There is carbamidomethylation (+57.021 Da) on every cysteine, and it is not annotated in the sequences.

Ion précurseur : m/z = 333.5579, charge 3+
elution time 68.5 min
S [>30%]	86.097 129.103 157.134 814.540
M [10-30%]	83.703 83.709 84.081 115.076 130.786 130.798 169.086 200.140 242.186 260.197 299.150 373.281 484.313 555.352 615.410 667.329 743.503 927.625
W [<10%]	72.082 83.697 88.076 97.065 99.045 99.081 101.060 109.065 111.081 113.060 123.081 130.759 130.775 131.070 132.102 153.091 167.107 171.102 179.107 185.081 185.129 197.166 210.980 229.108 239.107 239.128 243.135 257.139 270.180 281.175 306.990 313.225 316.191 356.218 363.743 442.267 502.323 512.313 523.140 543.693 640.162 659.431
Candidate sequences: {"ALAKIEIKL": "99%"}
PTMs: none | Calculated monoisotopic mass: 997.6536 Da | Mass error: -1.7 ppm | Bonds covered: 8 of 8 | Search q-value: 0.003
Peak identities:
132.102  y1
260.197  y2
373.281  y3
502.323  y4
615.410  y5
743.503  y6
814.540  y7
927.625  y8
185.129  b2
242.186  y2-H2O
484.313  y4-H2O
363.743  y6-NH3++
157.134  a2
200.140  int AK
243.135  int IE
313.225  int LAK
356.218  int IEI
442.267  int AKIE
84.081  imm(K-NH3)
86.097  imm(L/I)

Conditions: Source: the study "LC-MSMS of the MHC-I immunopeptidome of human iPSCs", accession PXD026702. The analysed material came from Homo sapiens. Recorded for this sample: strain: Fibro-iPSC; material: cells; treatment: interferon gamma; dose: 40 ng/mL; time: 72 hours; extract: MHC class I immunoprecipitation (W6/32). Digestion protocol: none (no protease). Instrument used: Q Exactive HF.